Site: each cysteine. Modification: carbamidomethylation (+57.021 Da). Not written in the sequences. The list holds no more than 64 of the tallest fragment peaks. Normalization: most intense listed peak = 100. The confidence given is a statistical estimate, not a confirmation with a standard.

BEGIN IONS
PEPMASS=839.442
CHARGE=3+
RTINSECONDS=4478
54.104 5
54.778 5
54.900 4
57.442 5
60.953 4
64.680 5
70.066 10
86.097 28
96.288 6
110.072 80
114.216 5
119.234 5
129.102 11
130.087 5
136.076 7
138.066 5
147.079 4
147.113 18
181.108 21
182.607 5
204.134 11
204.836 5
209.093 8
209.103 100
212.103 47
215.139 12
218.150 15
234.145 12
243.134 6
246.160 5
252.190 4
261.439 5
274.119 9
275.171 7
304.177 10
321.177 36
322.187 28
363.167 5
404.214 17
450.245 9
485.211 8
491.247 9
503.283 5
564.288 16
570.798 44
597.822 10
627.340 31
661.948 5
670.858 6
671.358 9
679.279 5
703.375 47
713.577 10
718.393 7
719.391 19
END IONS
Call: HAIQNPSAALHLSLENTPTSISSK
P(correct): 90%
Molecular formula: C108H178N32O37
Theoretical neutral mass: 2515.3031 Da
Explained intensity: 70%
Bonds covered: 11 of 23
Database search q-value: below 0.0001
Protein match: Amidohydrolase (CNAG_02151, J9VSS1)
Position in protein: 732-755
Species: Cryptococcus neoformans
Precursor neutral mass: 2515.304 Da
Order not shown by the fragments: H1-A2, P6-H11, L14-T17, P18-I21
Fragment matches:
| m/z | ion |
|---|---|
| 147.113 | y1 +K |
| 234.145 | y2 +S |
| 321.177 | y3 +S |
| 719.391 | y7 |
| 209.103 | b2 +HA |
| 322.187 | b3 +I |
| 450.245 | b4 +Q |
| 564.288 | b5 +N |
| 570.798 | b11++ |
| 627.340 | b12++ +L |
| 670.858 | b13++ +S |
| 129.102 | y1-H2O |
| 130.087 | y1-NH3 |
| 503.283 | y5-H2O |
| 304.177 | b3-H2O |
| 718.393 | b14-H2O++ |
| 181.108 | a2 |
| 212.103 | int NP |
| 215.139 | int LE-CO |
| 243.134 | int LE |
| 70.066 | P immonium |
| 86.097 | L/I immonium |
| 110.072 | H immonium |
| 671.358 | b13++ 13C |

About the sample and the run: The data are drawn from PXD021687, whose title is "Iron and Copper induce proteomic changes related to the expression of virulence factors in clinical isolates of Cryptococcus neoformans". The sample originates from Cryptococcus neoformans VNI. The sample: strain: clinical isolate 2807 (VNI); material: cytoplasmic protein extract of yeast cells; medium: minimal medium. Peptides were produced with trypsin as the protease. MS used: Q Exactive HF.